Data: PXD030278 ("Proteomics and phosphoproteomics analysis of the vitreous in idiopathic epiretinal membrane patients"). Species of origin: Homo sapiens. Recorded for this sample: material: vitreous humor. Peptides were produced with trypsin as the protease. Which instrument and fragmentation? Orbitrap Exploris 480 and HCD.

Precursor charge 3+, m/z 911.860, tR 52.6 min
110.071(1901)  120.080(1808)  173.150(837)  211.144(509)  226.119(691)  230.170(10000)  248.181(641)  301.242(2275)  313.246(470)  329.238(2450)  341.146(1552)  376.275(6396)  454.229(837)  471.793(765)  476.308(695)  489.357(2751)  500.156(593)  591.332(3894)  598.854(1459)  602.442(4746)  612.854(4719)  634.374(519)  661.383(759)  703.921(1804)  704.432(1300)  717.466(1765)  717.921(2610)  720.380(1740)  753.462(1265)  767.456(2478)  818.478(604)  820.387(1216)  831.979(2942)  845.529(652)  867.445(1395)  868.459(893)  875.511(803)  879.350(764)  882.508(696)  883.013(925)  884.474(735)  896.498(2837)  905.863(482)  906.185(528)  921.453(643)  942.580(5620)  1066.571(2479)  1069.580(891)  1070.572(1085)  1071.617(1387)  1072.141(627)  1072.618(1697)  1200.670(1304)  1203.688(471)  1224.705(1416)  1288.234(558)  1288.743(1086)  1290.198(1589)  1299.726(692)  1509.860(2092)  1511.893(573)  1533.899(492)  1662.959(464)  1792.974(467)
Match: [TMT6plex]-VFDEFK[TMT6plex]PLVEEPQN[Deamidated]LIK[TMT6plex]
Conf.: 99%
Molecular formula: C120[13C]12H208N23[15N]3O35
Calculated monoisotopic mass: 2732.5609 Da
Bond coverage: 16 of 16
Protein: Albumin (ALB, P02768)
Species: Homo sapiens
Residues whose order the peaks leave open: none
Peak labels:
110.071(1901) [?]  120.080(1808) [imm F]  173.150(837) [?]  211.144(509) [int PL]  226.119(691) [int PQ]  230.170(10000) [whole tag]  248.181(641) [?]  301.242(2275) [a1]  313.246(470) [?]  329.238(2450) [b1]  341.146(1552) [int PQN[Deamidated]]  376.275(6396) [y1]  454.229(837) [int PQN[Deamidated]L]  471.793(765) [y6^2+]  476.308(695) [b2]  489.357(2751) [y2]  500.156(593) [?]  591.332(3894) [b3]  598.854(1459) [?]  602.442(4746) [y3]  612.854(4719) [b6^2+]  634.374(519) [int EFK[TMT6plex]]  661.383(759) [b7^2+]  703.921(1804) [?]  704.432(1300) [?]  717.466(1765) [y4]  717.921(2610) [b8^2+]  720.380(1740) [b4]  753.462(1265) [?]  767.456(2478) [b9^2+]  818.478(604) [?]  820.387(1216) [?]  831.979(2942) [b10^2+]  845.529(652) [y5]  867.445(1395) [b5]  868.459(893) [?]  875.511(803) [?]  879.350(764) [?]  882.508(696) [?]  883.013(925) [?]  884.474(735) [?]  896.498(2837) [b11^2+]  905.863(482) [precursor-H2O^3+]  906.185(528) [precursor-NH3^3+]  921.453(643) [?]  942.580(5620) [y6]  1066.571(2479) [b14^2+]  1069.580(891) [?]  1070.572(1085) [?]  1071.617(1387) [y7]  1072.141(627) [?]  1072.618(1697) [y7 M+1]  1200.670(1304) [y8]  1203.688(471) [?]  1224.705(1416) [b6]  1288.234(558) [?]  1288.743(1086) [?]  1290.198(1589) [?]  1299.726(692) [y9]  1509.860(2092) [y11]  1511.893(573) [?]  1533.899(492) [b9]  1662.959(464) [b10]  1792.974(467) [?]